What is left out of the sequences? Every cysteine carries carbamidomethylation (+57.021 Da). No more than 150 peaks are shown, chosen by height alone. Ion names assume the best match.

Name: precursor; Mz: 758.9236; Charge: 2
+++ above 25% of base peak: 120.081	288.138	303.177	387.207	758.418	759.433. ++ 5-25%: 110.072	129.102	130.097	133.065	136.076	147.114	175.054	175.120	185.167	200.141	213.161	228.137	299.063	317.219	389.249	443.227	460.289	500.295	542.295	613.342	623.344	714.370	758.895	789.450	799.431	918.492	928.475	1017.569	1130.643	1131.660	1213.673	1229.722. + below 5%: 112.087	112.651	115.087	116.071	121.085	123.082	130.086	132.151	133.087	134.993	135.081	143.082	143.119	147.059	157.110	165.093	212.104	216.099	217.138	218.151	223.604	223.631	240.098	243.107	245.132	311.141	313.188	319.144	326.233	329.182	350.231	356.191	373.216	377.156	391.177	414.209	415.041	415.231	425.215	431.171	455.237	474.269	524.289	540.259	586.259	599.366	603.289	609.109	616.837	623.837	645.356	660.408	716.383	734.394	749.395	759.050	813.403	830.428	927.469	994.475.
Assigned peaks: 129.102 (y1-H2O+) | 130.086 (y1-NH3+) | 147.059 (a1+) | 147.114 (y1+) | 175.054 (b1+) | 288.138 (b2+) | 387.207 (b3+) | 389.249 (y3+) | 460.289 (y4+) | 500.295 (b4+) | 599.366 (b5+) | 660.408 (y6+) | 789.450 (y7+) | 918.492 (y8+) | 1017.569 (y9+) | 1130.643 (y10+) | 1229.722 (y11+)
Peptide: [+43.0058]-MLVLVEESLANKK
Probability: 0.80
Lower-ranked matches: nothing close
Measured neutral mass: 1515.833 Da

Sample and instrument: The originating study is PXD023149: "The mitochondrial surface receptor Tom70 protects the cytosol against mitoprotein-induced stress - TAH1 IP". The sample comes from Saccharomyces cerevisiae. Sample details: material: cell lysate; extract: GFP-Trap immunoprecipitate. Digest: trypsin. MS instrument: Q Exactive HF. Where isotope peaks gave a fragment's charge, it was converted to its singly charged m/z.